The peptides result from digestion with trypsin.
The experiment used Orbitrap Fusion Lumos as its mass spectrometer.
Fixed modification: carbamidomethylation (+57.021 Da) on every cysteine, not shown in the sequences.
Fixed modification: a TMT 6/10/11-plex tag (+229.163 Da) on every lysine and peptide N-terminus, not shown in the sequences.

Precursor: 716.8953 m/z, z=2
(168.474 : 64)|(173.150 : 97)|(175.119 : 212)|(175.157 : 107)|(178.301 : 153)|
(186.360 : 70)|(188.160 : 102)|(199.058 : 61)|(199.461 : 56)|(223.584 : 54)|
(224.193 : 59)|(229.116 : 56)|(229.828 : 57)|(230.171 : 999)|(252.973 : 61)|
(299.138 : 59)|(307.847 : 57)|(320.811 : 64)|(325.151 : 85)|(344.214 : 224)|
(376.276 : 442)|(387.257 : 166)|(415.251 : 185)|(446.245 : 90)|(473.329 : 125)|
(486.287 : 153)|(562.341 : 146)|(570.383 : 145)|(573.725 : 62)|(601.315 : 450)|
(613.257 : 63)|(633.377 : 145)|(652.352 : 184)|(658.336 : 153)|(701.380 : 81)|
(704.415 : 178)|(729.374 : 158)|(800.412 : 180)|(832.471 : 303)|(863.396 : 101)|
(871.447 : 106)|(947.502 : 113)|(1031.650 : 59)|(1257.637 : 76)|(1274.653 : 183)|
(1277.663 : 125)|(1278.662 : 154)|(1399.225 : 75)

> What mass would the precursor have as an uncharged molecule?
The calculation (m/z − 1.00728) × 2 returns 1431.776 Da.

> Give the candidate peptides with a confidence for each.
- NAADGAAAGEK (0.99)

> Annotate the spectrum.
230.171: intact tag, 344.214: b1, 376.276: y1, 387.257: a2, 415.251: b2, 486.287: b3, 562.341: y3, 601.315: b4, 633.377: y4, 658.336: b5, 701.380: a6, 704.415: y5, 729.374: b6, 800.412: b7, 832.471: y7, 871.447: b8, 947.502: y8

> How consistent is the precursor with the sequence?
m/z (calc) = 716.8935; error = +2.6 ppm.